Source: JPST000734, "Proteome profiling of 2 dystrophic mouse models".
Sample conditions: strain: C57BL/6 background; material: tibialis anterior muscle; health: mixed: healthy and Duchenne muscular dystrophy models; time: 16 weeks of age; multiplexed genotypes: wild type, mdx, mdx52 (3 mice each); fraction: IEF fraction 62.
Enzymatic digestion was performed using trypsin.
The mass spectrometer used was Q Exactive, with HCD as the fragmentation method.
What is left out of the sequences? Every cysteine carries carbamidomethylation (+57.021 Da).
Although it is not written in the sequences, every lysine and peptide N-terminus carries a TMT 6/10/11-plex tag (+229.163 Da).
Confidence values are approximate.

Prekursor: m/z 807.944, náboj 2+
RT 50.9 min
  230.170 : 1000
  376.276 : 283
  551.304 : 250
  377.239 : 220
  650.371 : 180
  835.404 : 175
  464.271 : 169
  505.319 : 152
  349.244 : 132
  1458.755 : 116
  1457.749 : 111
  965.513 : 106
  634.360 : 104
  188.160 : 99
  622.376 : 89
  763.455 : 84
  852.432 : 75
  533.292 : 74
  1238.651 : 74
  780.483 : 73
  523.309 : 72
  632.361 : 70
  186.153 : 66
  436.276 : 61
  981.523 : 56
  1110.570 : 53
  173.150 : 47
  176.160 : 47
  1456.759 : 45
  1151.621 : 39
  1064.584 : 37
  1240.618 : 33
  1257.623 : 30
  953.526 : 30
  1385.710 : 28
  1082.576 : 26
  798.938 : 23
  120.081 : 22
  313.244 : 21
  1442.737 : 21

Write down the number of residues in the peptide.
Residues: 9.

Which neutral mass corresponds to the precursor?
It comes to 1613.873 Da, via (m/z − 1.00728) × 2.

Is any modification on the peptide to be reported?
Yes, the peptide is modified: dioxidation on W6.

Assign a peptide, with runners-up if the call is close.
FSSVLW(diox)EEK
Certainty: highly likely

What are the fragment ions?
120.081: Imm-F, 230.170: intact tag, 349.244: a1, 376.276: y1, 377.239: b1, 436.276: a2, 464.271: b2, 505.319: y2, 523.309: a3, 533.292: b3-18, 551.304: b3, 622.376: a4, 632.361: b4-18, 634.360: y3, 650.371: b4, 763.455: b5, 798.938: precursor-18(2+), 835.404: y4-17, 852.432: y4, 953.526: a6, 965.513: y5, 981.523: b6, 1064.584: y6, 1082.576: a7, 1110.570: b7, 1151.621: y7, 1238.651: y8

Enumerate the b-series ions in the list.
b1, b2, b3, b4, b5, b6 and b7.

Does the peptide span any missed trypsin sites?
Zero.

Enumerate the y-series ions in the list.
y1, y2, y3, y4, y5, y6, y7 and y8.

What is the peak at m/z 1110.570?
The ion b7 accounts for m/z 1110.570: the first 7 residues (FSSVLWE), charge 1+.